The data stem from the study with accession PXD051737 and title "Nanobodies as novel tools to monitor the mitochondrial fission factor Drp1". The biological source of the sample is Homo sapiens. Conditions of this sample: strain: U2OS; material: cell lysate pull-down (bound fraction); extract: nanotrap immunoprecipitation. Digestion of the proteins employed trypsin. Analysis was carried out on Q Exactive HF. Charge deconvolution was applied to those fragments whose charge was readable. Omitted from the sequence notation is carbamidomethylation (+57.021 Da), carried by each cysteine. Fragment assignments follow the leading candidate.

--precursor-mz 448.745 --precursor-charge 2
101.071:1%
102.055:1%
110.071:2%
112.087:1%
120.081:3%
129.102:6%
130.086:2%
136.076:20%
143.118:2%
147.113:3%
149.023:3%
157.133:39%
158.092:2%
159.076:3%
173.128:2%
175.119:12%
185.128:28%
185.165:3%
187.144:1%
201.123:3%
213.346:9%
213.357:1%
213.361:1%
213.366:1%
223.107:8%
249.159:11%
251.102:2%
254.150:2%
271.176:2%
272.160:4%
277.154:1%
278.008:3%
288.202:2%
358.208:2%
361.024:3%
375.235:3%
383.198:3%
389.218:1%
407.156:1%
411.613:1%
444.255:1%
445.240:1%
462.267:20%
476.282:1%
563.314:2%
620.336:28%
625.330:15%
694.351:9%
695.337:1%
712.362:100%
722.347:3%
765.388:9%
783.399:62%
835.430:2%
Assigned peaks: 112.087 = R-NH3 immonium; 136.076 = Y immonium; 157.133 = a(2); 158.092 = y(1)-NH3; 159.076 = internal AS; 173.128 = internal SL-CO; 175.119 = y(1); 185.128 = b(2); 201.123 = internal SL; 223.107 = internal SY-CO; 251.102 = internal SY; 254.150 = b(3)-H2O; 271.176 = y(2)-NH3; 272.160 = b(3); 288.202 = y(2); 358.208 = y(3)-NH3; 375.235 = y(3); 383.198 = y(7)-H2O++; 444.255 = y(4)-H2O; 445.240 = y(4)-NH3; 462.267 = y(4); 625.330 = y(5); 694.351 = y(6)-H2O; 695.337 = y(6)-NH3; 712.362 = y(6); 765.388 = y(7)-H2O; 783.399 = y(7)
Suggested sequence: IASYSSLR
Confidence in the match: very high, 99%
Mods: none
Bond coverage: 7 of 7
From protein: Integrator complex assembly factor BRAT1 (BRAT1, Q6PJG6)
Protein positions: 730-737
Organism: Homo sapiens
Measured neutral mass: 895.475 Da
Residues the ladder does not order: none